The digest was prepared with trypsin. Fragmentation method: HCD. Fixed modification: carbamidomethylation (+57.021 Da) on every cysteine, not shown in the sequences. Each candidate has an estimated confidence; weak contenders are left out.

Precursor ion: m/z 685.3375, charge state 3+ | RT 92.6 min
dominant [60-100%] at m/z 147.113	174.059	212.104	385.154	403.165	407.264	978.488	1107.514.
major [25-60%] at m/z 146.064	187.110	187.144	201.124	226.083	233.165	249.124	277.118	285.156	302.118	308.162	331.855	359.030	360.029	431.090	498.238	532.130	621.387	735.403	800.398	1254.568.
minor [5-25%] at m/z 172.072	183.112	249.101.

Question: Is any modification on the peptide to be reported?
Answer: Yes, it is modified: acetylation on the N-terminus.

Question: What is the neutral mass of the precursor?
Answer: (m/z − 1.00728) × 3 = 2052.991 Da.

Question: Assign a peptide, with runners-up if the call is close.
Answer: {"[+42.0106]-MQTLGNIFENEDNVFLK": "99%"}

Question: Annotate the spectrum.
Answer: 146.06 -> a1; 147.11 -> y1; 172.07 -> int(GN); 174.06 -> b1; 249.12 -> int(FE-CO); 277.12 -> int(FE); 285.16 -> int(LGN); 302.12 -> b2; 385.15 -> b3-H2O; 403.17 -> b3; 407.26 -> y3; 498.24 -> b4-H2O; 735.40 -> y6; 800.40 -> b7; 978.49 -> y8

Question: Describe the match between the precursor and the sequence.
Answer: Calculation gives m/z 685.3348, hence an error of +3.9 ppm.

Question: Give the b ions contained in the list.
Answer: b1, b2, b3 and b7.